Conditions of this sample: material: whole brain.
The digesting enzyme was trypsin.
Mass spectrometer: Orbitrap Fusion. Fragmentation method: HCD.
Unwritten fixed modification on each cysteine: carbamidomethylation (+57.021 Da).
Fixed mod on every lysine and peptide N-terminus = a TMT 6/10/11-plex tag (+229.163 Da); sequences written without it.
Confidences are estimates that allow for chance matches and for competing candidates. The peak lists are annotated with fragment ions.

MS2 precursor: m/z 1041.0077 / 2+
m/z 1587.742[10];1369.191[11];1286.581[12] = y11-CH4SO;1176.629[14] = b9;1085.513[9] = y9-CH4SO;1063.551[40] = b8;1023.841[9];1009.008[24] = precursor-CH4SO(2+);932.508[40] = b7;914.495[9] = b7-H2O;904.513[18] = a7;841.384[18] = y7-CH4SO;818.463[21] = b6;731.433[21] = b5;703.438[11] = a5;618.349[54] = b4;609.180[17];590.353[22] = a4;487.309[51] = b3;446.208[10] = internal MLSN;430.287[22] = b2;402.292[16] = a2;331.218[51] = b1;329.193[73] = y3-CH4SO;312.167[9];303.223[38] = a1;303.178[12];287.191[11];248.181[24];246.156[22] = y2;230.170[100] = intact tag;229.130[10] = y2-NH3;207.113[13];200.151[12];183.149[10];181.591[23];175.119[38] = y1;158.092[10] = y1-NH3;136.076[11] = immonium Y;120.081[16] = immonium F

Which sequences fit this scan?
TVGMLSNMISFYDM(ox)AR
How sure: confident, 98%

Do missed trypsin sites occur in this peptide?
None.

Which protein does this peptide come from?
V-type proton ATPase catalytic subunit A (Atp6v1a, A0A1W2Q641), residues 583 to 598.

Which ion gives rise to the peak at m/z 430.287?
The identity of the m/z 430.287 peak is b2: the first 2 residues (TV), charge 1+.

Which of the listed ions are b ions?
b1, b2, b3, b4, b5, b6, b7, b8 and b9.